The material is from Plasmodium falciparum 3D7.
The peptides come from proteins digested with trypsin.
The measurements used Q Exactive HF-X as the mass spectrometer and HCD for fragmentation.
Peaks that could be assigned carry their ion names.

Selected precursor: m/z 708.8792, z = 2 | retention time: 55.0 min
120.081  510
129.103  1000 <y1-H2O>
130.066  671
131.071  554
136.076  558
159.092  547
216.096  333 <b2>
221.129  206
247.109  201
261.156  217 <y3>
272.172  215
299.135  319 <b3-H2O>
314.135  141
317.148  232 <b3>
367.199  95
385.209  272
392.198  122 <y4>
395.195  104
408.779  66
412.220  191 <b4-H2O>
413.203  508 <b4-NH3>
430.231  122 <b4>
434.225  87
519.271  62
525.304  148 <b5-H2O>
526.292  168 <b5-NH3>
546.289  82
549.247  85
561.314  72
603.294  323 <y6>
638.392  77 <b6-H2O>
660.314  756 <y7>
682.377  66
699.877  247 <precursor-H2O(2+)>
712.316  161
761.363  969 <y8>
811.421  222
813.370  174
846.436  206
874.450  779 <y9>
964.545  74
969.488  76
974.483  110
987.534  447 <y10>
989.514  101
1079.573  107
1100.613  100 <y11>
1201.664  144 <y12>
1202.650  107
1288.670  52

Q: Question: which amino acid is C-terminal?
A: K, lysine.

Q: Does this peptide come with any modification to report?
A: Negative.

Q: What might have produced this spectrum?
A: QSTLLLTGPNMGGK (99%)